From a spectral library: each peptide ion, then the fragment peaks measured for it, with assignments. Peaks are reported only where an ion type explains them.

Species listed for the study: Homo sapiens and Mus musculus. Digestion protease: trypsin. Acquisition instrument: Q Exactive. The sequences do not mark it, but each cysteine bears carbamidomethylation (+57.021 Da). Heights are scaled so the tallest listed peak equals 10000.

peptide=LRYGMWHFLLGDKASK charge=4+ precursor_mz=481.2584
m/z 136.075 (I=2530) Imm-Y
m/z 147.112 (I=2772) y1
m/z 159.091 (I=6432) Imm-W
m/z 208.628 (I=1783) y4-NH3++
m/z 217.142 (I=1312) y4++
m/z 234.144 (I=2775) y2
m/z 253.165 (I=1306) b2-NH3
m/z 305.181 (I=3702) y3
m/z 359.708 (I=1508) y7++
m/z 372.188 (I=1154) internal GDKA
m/z 433.274 (I=2188) y4
m/z 472.731 (I=10000) b7++
m/z 490.276 (I=2098) b4
m/z 546.264 (I=9598) b8++
m/z 558.311 (I=2780) y10++
m/z 587.316 (I=2558) y6-H2O
m/z 593.319 (I=2936) a5
m/z 602.805 (I=4672) b9++
m/z 605.323 (I=5872) y6
m/z 621.320 (I=3845) b5
m/z 718.408 (I=3613) y7
m/z 779.401 (I=3502) a6
m/z 807.403 (I=4857) b6
m/z 831.490 (I=2207) y8
m/z 944.463 (I=1284) b7
Confidence: 99%